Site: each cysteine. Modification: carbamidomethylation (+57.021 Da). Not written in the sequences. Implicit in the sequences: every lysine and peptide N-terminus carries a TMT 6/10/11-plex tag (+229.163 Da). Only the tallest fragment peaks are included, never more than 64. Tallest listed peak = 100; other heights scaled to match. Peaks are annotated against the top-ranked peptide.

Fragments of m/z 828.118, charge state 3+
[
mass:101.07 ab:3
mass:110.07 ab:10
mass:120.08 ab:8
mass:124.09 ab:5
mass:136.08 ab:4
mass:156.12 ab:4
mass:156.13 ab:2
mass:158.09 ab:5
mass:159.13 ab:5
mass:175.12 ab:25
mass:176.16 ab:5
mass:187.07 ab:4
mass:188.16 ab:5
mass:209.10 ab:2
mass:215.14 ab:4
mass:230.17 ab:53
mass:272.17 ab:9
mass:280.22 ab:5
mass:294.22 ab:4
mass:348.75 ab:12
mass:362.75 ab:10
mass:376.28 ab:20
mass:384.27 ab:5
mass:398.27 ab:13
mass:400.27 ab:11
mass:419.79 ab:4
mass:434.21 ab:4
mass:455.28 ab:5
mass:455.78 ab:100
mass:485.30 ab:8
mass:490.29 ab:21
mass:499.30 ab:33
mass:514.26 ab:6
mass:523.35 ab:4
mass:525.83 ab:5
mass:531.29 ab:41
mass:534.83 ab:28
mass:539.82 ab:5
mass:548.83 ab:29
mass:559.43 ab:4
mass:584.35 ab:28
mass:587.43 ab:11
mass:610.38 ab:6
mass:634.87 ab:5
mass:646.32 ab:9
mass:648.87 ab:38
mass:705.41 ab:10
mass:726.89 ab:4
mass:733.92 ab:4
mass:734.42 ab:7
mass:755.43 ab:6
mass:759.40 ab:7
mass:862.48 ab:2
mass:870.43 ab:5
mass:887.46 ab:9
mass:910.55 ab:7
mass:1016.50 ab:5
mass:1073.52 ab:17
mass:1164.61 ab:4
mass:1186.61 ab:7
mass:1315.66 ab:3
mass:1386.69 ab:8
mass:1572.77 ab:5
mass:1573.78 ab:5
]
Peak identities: 175.12 is y1 +R, 531.29 is y4 +NLQ(deam), 646.32 is y5 +D, 759.40 is y6 +I, 887.46 is y7 +Q, 1016.50 is y8 +E, 1073.52 is y9 +G, 1186.61 is y10 +L, 1315.66 is y11 +E, 1386.69 is y12 +A, 587.43 is b1 +K, 294.22 is b1²⁺, 362.75 is b2²⁺ +H, 398.27 is b3²⁺ +A, 910.55 is b4 +D, 455.78 is b4²⁺, 499.30 is b5²⁺ +S, 548.83 is b6²⁺ +V, 584.35 is b7²⁺ +A, 648.87 is b8²⁺ +E, 705.41 is b9²⁺ +L, 733.92 is b10²⁺ +G, 862.48 is b12²⁺ +EQ, 158.09 is y1-NH3, 514.26 is y4-NH3, 870.43 is y7-NH3, 490.29 is b5-H2O²⁺, 539.82 is b6-H2O²⁺, 559.43 is a1, 187.07 is internal AD, 209.10 is internal HA, 101.07 is Imm-Q, 110.07 is Imm-H, 230.17 is cleaved tag, 734.42 is b10²⁺+i
Leading candidate: KHADSVAELGEQIDNLQ(deam)R
Probability correct: 80%
Also possible: KHADSVAELGEQIDN(deam)LQR - 20%
Neutral mass: 2481.332 Da

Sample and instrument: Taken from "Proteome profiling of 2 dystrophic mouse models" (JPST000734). Taxonomy: Mus musculus. Recorded for this sample: strain: C57BL/6 background; material: tibialis anterior muscle; health: mixed: healthy and Duchenne muscular dystrophy models; time: 16 weeks of age; multiplexed genotypes: wild type, mdx, mdx52 (3 mice each); fraction: IEF fraction 54. Protein cleavage by trypsin. The mass spectrometer used was Q Exactive, with HCD as the fragmentation method.